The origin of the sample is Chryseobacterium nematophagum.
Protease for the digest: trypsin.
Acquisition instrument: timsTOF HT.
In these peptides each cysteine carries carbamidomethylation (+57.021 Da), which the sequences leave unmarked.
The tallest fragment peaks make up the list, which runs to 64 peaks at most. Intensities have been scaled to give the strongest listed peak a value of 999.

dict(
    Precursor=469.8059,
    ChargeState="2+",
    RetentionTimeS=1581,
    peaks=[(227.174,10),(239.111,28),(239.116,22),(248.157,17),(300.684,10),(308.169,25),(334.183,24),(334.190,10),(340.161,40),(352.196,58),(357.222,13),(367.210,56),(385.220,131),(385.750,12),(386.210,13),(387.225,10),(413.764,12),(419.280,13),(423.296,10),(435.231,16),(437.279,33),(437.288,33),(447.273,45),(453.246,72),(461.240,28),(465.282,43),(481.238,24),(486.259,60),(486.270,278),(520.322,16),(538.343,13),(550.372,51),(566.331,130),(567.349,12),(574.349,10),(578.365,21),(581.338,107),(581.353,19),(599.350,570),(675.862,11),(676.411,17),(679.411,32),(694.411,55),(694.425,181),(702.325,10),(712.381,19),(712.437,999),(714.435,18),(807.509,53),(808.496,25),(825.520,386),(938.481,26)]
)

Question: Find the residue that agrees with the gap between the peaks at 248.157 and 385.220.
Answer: Gap 137.063: histidine (H), residue mass 137.059.

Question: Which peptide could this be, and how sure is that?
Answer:
* ILIITHTK (99%)

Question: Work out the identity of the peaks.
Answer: 712.44 [y6], 599.35 [y5], 825.52 [y7], 486.27 [y4], 694.43 [y6-H2O], 385.22 [y3], 581.34 [y5-H2O], 453.25 [int. ITHT], 352.20 [int. ITH], 367.21 [y3-H2O], 807.51 [y7-H2O], 465.28 [int. IITH], 340.16 [int. THT], 808.50 [y7-NH3], 239.12 [int. TH], 248.16 [y2], 227.17 [b2], 334.19 [int. ITH-H2O]